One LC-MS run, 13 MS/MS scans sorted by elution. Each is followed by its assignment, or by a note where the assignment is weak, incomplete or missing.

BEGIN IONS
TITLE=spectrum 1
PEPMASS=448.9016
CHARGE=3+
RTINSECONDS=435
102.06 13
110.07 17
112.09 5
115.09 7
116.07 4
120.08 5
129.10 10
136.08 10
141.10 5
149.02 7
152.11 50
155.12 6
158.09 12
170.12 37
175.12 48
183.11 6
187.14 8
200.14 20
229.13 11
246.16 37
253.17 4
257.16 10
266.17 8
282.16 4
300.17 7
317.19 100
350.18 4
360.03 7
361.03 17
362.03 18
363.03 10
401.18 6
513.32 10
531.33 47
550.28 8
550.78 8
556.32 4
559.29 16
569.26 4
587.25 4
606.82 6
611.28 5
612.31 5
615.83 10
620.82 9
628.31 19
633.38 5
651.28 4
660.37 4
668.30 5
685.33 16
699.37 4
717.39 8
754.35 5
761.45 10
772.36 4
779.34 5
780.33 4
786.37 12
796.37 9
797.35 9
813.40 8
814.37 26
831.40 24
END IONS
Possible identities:
1. NLREDGEK(hib)AAR (strong)
Modifications: hydroxyisobutyrylation on K8
Monoisotopic mass: 1343.6793 Da
Ion assignments: {"imm(E)": 102.06, "imm(R-NH3)": 112.09, "y1-NH3": 158.09, "y1": 175.12, "a2": 200.14, "y2-NH3": 229.13, "y2": 246.16, "y4 2+": 266.17, "y3-NH3": 300.17, "y3": 317.19, "internal RED": 401.18, "y4-H2O": 513.32, "y4": 531.33, "b9 2+": 550.28, "y9-NH3 2+": 550.78, "y9 2+": 559.29, "y10-H2O 2+": 606.82, "b5-NH3": 611.28, "y10 2+": 615.83, "b5": 628.31, "y5": 660.37, "b6-NH3": 668.30, "b6": 685.33, "y6": 717.39, "b7-H2O": 796.37, "b7-NH3": 797.35, "b7": 814.37}

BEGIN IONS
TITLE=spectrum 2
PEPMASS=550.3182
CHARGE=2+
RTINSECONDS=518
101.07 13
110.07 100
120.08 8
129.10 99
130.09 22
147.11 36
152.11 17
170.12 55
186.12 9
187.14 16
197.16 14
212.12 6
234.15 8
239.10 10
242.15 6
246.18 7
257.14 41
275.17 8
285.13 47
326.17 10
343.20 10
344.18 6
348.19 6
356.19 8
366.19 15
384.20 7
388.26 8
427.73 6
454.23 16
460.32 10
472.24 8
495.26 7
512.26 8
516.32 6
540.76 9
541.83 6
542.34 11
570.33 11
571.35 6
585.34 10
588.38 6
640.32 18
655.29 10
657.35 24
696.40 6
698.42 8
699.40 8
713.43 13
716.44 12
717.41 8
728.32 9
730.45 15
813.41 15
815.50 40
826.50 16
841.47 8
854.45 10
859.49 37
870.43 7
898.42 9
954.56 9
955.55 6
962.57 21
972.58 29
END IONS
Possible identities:
1. HFVQQK(hib)VK (strong)
Modifications: hydroxyisobutyrylation on K6
Monoisotopic mass: 1098.6186 Da
Protein match: Phosphatidylinositol 5-phosphate 4-kinase type-2 gamma (Pip4k2c, Q91XU3)
Residues: 32-39
Ion assignments: {"imm(Q)": 101.07, "imm(H)": 110.07, "imm(F)": 120.08, "y1-H2O": 129.10, "y1-NH3": 130.09, "y1": 147.11, "y2": 246.18, "a2": 257.14, "b2": 285.13, "internal QK(hib)": 343.20, "internal VQQ": 356.19, "b3-H2O": 366.19, "b3": 384.20, "b6 2+": 427.73, "y3": 460.32, "b4": 512.26, "y4-NH3": 571.35, "y4": 588.38, "b5": 640.32, "y5-NH3": 699.40, "y6": 815.50, "b6": 854.45, "y7": 962.57}

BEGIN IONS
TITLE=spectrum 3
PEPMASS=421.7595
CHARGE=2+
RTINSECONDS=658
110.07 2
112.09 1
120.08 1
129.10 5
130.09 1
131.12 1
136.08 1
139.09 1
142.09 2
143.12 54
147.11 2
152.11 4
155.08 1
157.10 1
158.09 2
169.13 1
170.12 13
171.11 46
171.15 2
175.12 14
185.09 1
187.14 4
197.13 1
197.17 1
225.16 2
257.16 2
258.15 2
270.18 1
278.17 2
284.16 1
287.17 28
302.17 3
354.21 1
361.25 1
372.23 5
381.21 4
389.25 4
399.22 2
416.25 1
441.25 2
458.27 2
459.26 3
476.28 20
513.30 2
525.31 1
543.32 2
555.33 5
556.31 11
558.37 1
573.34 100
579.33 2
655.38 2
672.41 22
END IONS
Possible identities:
1. AVVPSK(hib)R (strong)
Modifications: hydroxyisobutyrylation on K6
Monoisotopic mass: 841.5022 Da
Protein match: Heterogeneous nuclear ribonucleoproteins C1/C2 (Hnrnpc, Q9Z204)
Residues: 152-158
Ion assignments: {"imm(R-NH3)": 112.09, "a2": 143.12, "internal PS-CO": 157.10, "y1-NH3": 158.09, "internal VP-CO": 169.13, "b2": 171.11, "y1": 175.12, "internal PS": 185.09, "internal VP": 197.13, "b3": 270.18, "y4-H2O 2+": 278.17, "internal VPS": 284.16, "y4 2+": 287.17, "internal SK(hib)": 302.17, "y2-NH3": 372.23, "y2": 389.25, "y3-H2O": 458.27, "y3-NH3": 459.26, "y3": 476.28, "y4-H2O": 555.33, "y4-NH3": 556.31, "y4": 573.34, "y5-NH3": 655.38, "y5": 672.41}

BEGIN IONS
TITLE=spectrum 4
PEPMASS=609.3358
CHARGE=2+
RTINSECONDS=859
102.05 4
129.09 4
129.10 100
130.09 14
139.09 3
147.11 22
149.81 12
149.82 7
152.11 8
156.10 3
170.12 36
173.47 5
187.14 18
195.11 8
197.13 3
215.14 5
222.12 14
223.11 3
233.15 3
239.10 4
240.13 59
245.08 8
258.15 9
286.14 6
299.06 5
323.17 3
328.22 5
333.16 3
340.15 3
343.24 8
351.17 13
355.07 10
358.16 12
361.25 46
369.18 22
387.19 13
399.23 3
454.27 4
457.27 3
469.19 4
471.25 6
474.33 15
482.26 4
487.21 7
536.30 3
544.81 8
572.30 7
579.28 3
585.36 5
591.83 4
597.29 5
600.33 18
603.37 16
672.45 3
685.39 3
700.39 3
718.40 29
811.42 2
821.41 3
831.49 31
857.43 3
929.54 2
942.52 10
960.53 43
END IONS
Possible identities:
1. EKELDELK(hib)K (strong)
Modifications: hydroxyisobutyrylation on K8
Monoisotopic mass: 1216.6551 Da
Protein match: Sodium/potassium-transporting ATPase subunit alpha-2 (Atp1a2, Q6PIE5)
Residues: 27-35
Ion assignments: {"a1": 102.05, "y1-H2O": 129.10, "y1-NH3": 130.09, "y1": 147.11, "b2-H2O": 240.13, "internal DE": 245.08, "b2": 258.15, "internal LK(hib)": 328.22, "internal ELD-H2O": 340.15, "y2-H2O": 343.24, "internal ELD": 358.16, "y2": 361.25, "b3-H2O": 369.18, "b3": 387.19, "internal ELK(hib)": 457.27, "internal LDEL": 471.25, "y3": 474.33, "b4-H2O": 482.26, "internal ELDE": 487.21, "y8-NH3 2+": 536.30, "y8 2+": 544.81, "internal DELK(hib)": 572.30, "y4-H2O": 585.36, "b5-H2O": 597.29, "parent-H2O 2+": 600.33, "y4": 603.37, "y5-H2O": 700.39, "y5": 718.40, "y6": 831.49, "b7": 857.43, "y7-H2O": 942.52, "y7": 960.53}

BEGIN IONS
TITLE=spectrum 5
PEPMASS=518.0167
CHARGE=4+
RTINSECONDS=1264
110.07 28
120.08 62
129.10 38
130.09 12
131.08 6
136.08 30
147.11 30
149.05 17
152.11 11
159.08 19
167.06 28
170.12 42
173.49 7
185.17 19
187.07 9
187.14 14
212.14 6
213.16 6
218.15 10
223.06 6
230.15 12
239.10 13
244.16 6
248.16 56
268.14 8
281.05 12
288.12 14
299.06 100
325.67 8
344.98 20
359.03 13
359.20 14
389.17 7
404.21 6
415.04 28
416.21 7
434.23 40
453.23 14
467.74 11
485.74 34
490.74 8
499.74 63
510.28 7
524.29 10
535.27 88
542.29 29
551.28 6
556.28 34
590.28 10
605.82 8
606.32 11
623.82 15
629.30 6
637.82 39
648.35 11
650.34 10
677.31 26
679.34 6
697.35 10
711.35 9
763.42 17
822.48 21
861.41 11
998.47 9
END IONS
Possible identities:
1. M(ox)KENQK(hib)HIYFITGETK (moderate)
2. M(ox)K(hib)ENQKHIYFITGETK (very weak)
Protein match: Heat shock protein HSP 90-alpha (Hsp90aa1, P07901)
Residues: 485-500
Ion assignments for the first candidate: {"imm(H)": 110.07, "imm(F)": 120.08, "y1-H2O": 129.10, "y1-NH3": 130.09, "internal TG-CO": 131.08, "imm(Y)": 136.08, "y1": 147.11, "internal TG": 159.08, "internal GE": 187.07, "b2-CH4SO": 212.14, "y2-H2O": 230.15, "y2": 248.16, "y5 2+": 268.14, "internal TGE": 288.12, "y3-H2O": 359.20, "internal TGET": 389.17, "y4-H2O": 416.21, "y4": 434.23, "b7-H2O 2+": 490.74, "b7 2+": 499.74, "y5": 535.27, "b8 2+": 556.28, "b9-NH3 2+": 629.30, "b9 2+": 637.82, "y6": 648.35, "b10 2+": 711.35, "b6": 861.41, "b7": 998.47}

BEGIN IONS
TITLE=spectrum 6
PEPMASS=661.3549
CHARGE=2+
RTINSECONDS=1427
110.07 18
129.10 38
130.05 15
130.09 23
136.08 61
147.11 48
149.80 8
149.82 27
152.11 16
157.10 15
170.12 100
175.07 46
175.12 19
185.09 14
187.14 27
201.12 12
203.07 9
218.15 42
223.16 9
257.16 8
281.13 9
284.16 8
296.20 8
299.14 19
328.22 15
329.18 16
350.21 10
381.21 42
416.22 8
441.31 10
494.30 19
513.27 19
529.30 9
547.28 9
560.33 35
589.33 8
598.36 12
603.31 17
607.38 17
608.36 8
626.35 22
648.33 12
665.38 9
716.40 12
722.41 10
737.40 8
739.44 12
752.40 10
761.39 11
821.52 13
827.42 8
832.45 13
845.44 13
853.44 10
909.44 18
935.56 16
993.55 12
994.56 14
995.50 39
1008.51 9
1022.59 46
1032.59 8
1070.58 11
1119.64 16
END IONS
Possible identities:
1. DSPSNK(hib)LLYAK (strong)
Modifications: hydroxyisobutyrylation on K6
Monoisotopic mass: 1320.6925 Da
Ion assignments: {"y1-H2O": 129.10, "y1-NH3": 130.09, "imm(Y)": 136.08, "y1": 147.11, "a2": 175.07, "y2-NH3": 201.12, "b2": 203.07, "y2": 218.15, "y3": 381.21, "internal K(hib)LL": 441.31, "y4": 494.30, "internal PSNK(hib)": 513.27, "internal SNK(hib)L": 529.30, "y9 2+": 560.33, "y5": 607.38, "internal PSNK(hib)L": 626.35, "internal PSNK(hib)LL": 739.44, "y6": 821.52, "y7": 935.56, "y8": 1022.59, "y9": 1119.64}

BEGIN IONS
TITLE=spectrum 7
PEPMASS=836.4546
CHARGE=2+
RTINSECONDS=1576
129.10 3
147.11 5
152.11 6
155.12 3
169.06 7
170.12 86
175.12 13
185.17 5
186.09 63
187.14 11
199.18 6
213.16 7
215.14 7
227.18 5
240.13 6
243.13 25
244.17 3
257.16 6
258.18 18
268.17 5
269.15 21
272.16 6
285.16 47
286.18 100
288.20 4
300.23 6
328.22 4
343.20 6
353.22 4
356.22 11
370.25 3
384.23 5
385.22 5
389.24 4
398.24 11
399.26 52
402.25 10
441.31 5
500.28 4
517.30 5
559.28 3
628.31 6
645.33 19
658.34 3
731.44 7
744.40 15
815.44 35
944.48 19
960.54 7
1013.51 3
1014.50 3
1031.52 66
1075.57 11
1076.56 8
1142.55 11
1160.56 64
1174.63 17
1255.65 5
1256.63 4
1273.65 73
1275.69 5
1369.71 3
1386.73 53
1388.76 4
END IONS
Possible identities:
1. AK(hib)LLESEAVNENLR (strong)
Modifications: hydroxyisobutyrylation on K2
Monoisotopic mass: 1670.8839 Da
Protein match: Kinesin-like protein KIF21A (Kif21a, Q9QXL2)
Residues: 491-504
Ion assignments: {"y1": 175.12, "internal LL-CO": 199.18, "internal LE-CO": 215.14, "internal LL": 227.18, "internal LE": 243.13, "a2": 258.18, "b2-H2O": 268.17, "b2-NH3": 269.15, "internal AVN": 285.16, "b2": 286.18, "y2": 288.20, "internal K(hib)L-CO": 300.23, "internal K(hib)L": 328.22, "internal LLE": 356.22, "y3-NH3": 385.22, "b3": 399.26, "y3": 402.25, "internal K(hib)LL": 441.31, "y5-NH3": 628.31, "y5": 645.33, "y6": 744.40, "y7": 815.44, "y8": 944.48, "y9-H2O": 1013.51, "y9": 1031.52, "y10-H2O": 1142.55, "y10": 1160.56, "y11": 1273.65, "y12": 1386.73}

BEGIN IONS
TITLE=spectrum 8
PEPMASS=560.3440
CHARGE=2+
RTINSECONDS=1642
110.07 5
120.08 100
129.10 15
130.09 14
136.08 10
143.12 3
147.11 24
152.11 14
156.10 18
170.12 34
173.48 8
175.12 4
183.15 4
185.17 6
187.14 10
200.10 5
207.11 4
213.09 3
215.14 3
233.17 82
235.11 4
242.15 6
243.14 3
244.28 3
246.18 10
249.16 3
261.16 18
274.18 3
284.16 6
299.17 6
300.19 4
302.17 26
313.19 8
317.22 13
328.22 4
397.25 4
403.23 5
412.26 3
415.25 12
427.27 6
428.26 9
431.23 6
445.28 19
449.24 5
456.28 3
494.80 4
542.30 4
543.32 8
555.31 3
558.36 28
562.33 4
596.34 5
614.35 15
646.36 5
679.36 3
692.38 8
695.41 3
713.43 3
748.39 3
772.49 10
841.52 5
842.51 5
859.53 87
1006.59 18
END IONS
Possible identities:
1. LFSK(hib)LQAVK (strong)
Modifications: hydroxyisobutyrylation on K4
Monoisotopic mass: 1118.6699 Da
Protein match: Kinesin-like protein KIF3B (Kif3b, Q61771)
Residues: 544-552
Ion assignments: {"imm(F)": 120.08, "y1-H2O": 129.10, "y1-NH3": 130.09, "y1": 147.11, "internal QA": 200.10, "internal FS-CO": 207.11, "a2": 233.17, "internal FS": 235.11, "internal LQ": 242.15, "y2": 246.18, "b2": 261.16, "internal SK(hib)-H2O": 284.16, "internal QAV": 299.17, "y3-NH3": 300.19, "internal SK(hib)": 302.17, "internal LQA": 313.19, "y3": 317.22, "internal K(hib)L": 328.22, "internal LQAV": 412.26, "internal SK(hib)L": 415.25, "y4-H2O": 427.27, "y4-NH3": 428.26, "internal FSK(hib)-H2O": 431.23, "y4": 445.28, "internal FSK(hib)": 449.24, "internal K(hib)LQ": 456.28, "y8-H2O 2+": 494.80, "internal SK(hib)LQ": 543.32, "y5": 558.36, "b4": 562.33, "y6": 772.49, "y7-H2O": 841.52, "y7-NH3": 842.51, "y7": 859.53, "y8": 1006.59}

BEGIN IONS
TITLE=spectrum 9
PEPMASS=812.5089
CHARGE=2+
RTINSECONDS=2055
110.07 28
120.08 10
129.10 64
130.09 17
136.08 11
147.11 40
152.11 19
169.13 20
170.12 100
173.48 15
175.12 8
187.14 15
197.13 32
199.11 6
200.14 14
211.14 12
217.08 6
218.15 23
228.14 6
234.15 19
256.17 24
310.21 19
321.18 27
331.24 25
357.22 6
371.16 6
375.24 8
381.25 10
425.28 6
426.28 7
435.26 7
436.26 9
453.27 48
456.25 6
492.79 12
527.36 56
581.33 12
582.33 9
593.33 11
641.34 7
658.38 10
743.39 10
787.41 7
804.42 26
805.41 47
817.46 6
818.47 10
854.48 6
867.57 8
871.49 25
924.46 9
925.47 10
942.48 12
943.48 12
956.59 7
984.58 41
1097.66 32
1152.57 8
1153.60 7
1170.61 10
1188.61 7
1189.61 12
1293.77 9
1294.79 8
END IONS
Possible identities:
1. KLDSK(hib)VNIIPVIAK (strong)
Modifications: hydroxyisobutyrylation on K5
Monoisotopic mass: 1622.9971 Da
Protein match: Septin-6 (Septin6, Q9R1T4)
Residues: 172-185
Ion assignments: {"y1-H2O": 129.10, "y1-NH3": 130.09, "y1": 147.11, "y2-H2O": 200.14, "y2": 218.15, "internal IPV": 310.21, "y3": 331.24, "b3": 357.22, "internal PVIA": 381.25, "b8 2+": 492.79, "y5": 527.36, "b5": 658.38, "y8": 867.57, "b7": 871.49, "a8": 956.59, "b8": 984.58, "b9": 1097.66, "b11": 1293.77}

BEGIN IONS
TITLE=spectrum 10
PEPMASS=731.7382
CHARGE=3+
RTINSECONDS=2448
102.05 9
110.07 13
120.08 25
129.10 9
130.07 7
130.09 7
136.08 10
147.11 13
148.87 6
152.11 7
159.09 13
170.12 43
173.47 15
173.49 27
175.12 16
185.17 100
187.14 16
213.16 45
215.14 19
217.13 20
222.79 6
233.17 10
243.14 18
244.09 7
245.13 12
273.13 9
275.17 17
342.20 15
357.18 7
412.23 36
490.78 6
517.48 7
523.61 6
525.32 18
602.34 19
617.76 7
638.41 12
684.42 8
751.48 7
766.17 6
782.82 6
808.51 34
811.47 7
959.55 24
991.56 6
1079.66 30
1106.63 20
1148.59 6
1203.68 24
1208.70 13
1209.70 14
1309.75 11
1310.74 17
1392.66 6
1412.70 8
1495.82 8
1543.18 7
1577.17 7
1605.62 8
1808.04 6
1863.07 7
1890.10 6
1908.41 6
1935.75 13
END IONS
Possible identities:
1. VIELENWTEGK(hib)GLIIHGAK (strong)
Modifications: hydroxyisobutyrylation on K11
Monoisotopic mass: 2192.1841 Da
Protein match: Ethylmalonyl-CoA decarboxylase (Echdc1, Q9D9V3)
Residues: 105-123
Ion assignments: {"imm(E)": 102.05, "imm(H)": 110.07, "y1-H2O": 129.10, "y1-NH3": 130.09, "y1": 147.11, "imm(W)": 159.09, "a2": 185.17, "b2": 213.16, "internal IE-CO": 215.14, "internal IE": 243.14, "internal EN": 244.09, "y3": 275.17, "b3": 342.20, "internal LEN": 357.18, "y4": 412.23, "y5": 525.32, "y6": 638.41, "y7": 751.48, "y8": 808.51, "y10": 1079.66, "y11": 1208.70, "y11 isotope": 1209.70, "y12": 1309.75, "y12 isotope": 1310.74, "y13": 1495.82}

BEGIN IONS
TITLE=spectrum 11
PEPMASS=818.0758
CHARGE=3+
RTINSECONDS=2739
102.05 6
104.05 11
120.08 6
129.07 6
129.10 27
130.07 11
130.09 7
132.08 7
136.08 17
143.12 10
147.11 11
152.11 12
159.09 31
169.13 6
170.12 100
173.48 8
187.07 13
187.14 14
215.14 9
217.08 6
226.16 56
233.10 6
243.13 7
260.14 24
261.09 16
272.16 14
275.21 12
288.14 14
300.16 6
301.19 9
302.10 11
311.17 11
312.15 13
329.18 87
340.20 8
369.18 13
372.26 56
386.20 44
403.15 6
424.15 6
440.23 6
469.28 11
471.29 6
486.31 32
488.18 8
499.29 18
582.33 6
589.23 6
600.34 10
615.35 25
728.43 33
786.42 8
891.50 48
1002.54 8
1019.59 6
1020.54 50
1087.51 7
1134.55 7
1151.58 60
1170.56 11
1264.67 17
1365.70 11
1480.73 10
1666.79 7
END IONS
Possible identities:
1. NK(hib)GITWGEDTLMEYLENPKK (strong)
Modifications: hydroxyisobutyrylation on K2
Monoisotopic mass: 2451.1992 Da
Protein match: Cytochrome c, somatic (Cycs, P62897)
Residues: 55-74
Ion assignments: {"imm(E)": 102.05, "imm(M)": 104.05, "y1-H2O": 129.10, "y1-NH3": 130.09, "imm(Y)": 136.08, "y1": 147.11, "imm(W)": 159.09, "internal GE": 187.07, "internal IT-CO": 187.14, "internal IT": 215.14, "internal DT": 217.08, "internal PK": 226.16, "internal ME-CO": 233.10, "internal LE": 243.13, "internal TW-CO": 260.14, "internal ME": 261.09, "internal K(hib)G": 272.16, "y2": 275.21, "internal TW": 288.14, "a2": 301.19, "internal GED": 302.10, "b2-H2O": 311.17, "b2-NH3": 312.15, "b2": 329.18, "internal NPK": 340.20, "b3-NH3": 369.18, "y3": 372.26, "b3": 386.20, "internal GEDT": 403.15, "internal MEY": 424.15, "y4-NH3": 469.28, "a4": 471.29, "y4": 486.31, "internal WGED": 488.18, "b4": 499.29, "b5-H2O": 582.33, "b5": 600.34, "y5": 615.35, "y6": 728.43, "b6": 786.42, "y7": 891.50, "y8-H2O": 1002.54, "y8": 1020.54, "b9": 1087.51, "y9-NH3": 1134.55, "y9": 1151.58, "b10-H2O": 1170.56, "y10": 1264.67, "y11": 1365.70, "y12": 1480.73, "y14": 1666.79}

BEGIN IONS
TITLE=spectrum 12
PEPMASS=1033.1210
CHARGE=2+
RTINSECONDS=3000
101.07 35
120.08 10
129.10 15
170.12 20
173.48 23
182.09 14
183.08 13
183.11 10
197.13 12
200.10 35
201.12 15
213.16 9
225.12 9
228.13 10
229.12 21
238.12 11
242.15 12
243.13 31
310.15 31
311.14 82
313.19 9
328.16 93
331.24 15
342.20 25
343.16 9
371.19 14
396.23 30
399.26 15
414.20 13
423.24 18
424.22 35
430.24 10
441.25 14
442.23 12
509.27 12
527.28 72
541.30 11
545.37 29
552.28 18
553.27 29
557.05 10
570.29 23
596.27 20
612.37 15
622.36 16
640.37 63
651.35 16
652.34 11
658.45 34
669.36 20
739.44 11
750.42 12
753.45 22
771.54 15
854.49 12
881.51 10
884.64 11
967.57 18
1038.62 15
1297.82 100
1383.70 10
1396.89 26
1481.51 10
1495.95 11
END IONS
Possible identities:
1. QAQIEVVPSASALIIK(hib)ALK (strong)
Modifications: hydroxyisobutyrylation on K16
Monoisotopic mass: 2064.2194 Da
Protein match: Large ribosomal subunit protein uL11 (Rpl12, P35979)
Residues: 68-86
Ion assignments: {"a1": 101.07, "y1-H2O": 129.10, "b2-H2O": 182.09, "b2-NH3": 183.08, "internal VP": 197.13, "b2": 200.10, "internal EV-CO": 201.12, "internal IE-H2O": 225.12, "internal EV": 229.12, "internal QI": 242.15, "internal IE": 243.13, "b3-H2O": 310.15, "b3-NH3": 311.14, "internal AQI": 313.19, "b3": 328.16, "y3": 331.24, "internal IEV": 342.20, "internal QIE": 371.19, "internal PSASA": 414.20, "b4-H2O": 423.24, "b4-NH3": 424.22, "b4": 441.25, "internal AQIE": 442.23, "internal PSASAL": 527.28, "y4": 545.37, "b5-H2O": 552.28, "b5-NH3": 553.27, "b5": 570.29, "b6-H2O": 651.35, "b6-NH3": 652.34, "y5": 658.45, "b6": 669.36, "b7-H2O": 750.42, "y6": 771.54, "y7": 884.64, "y12": 1297.82, "y13": 1396.89, "y14": 1495.95}

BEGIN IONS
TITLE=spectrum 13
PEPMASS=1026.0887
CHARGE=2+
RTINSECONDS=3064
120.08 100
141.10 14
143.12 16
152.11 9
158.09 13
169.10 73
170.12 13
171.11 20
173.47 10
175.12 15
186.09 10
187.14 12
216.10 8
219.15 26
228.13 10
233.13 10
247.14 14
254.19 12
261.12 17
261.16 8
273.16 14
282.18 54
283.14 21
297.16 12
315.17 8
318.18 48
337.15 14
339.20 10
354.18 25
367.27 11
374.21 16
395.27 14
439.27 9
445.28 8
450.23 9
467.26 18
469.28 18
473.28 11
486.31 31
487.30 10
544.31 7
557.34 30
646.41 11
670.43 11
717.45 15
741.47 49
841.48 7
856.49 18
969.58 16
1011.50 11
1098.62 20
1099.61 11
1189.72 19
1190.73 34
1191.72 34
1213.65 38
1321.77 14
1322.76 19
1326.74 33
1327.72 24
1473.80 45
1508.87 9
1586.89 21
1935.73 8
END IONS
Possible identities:
1. GIFVQSVMPYLVATKLAK(hib) (very weak)
Ion assignments: {"imm(F)": 120.08, "a2": 143.12, "b2": 171.11, "b3": 318.18, "y5": 646.41, "y6": 717.45, "y10": 1189.72}

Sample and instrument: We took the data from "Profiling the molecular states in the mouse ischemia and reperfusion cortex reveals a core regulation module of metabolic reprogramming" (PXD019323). Sample from Mus musculus. Digest: trypsin. Spectra were acquired by HCD fragmentation; the instrument was Q Exactive Plus.